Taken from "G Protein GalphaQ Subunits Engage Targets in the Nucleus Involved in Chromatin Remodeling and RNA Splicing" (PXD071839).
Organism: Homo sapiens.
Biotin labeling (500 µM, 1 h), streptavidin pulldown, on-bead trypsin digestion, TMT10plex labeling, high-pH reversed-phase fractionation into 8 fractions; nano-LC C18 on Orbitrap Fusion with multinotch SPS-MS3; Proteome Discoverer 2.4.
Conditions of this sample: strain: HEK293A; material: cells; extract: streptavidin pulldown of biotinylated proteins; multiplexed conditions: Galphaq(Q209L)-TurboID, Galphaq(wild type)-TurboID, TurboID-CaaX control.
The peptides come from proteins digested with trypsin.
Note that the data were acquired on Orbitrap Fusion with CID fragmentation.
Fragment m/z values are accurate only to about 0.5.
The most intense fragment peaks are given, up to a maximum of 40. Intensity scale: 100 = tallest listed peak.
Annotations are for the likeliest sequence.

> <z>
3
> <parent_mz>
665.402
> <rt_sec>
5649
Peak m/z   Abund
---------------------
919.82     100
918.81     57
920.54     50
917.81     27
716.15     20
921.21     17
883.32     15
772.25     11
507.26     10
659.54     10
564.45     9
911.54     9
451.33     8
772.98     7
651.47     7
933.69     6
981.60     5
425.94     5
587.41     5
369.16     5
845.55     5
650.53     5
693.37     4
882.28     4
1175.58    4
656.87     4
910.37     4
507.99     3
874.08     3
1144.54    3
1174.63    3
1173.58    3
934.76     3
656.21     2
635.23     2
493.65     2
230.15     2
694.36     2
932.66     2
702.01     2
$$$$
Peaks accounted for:
y1 +K[TMTpro] 451.33
y2 +L 564.45
y3 +E 693.37
y5 +C[Carbamidomethyl]Q 981.60
y6 +Y 1144.54
b2++ +[TMTpro]-K[TMTpro]L 425.94
b3++ +Y 507.26
b4 +C[Carbamidomethyl] 1173.58
b4++ 587.41
b5++ +Q 651.47
b6++ +E 716.15
b7++ +L 772.25
precursor-H2O+++ 659.54
y3 iso1 694.36
Ranked matches: {"[TMTpro]-K[TMTpro]LYC[Carbamidomethyl]QELK[TMTpro]": "99%"}
Modifications: a TMTpro tag on the N-terminus, a TMTpro tag on K1, carbamidomethylation on C4 and a TMTpro tag on K8
Elemental formula: C72[13C]21H155N15[15N]6O23S
Theoretical neutral mass: 1993.1852 Da
Measured neutral mass: 1993.184 Da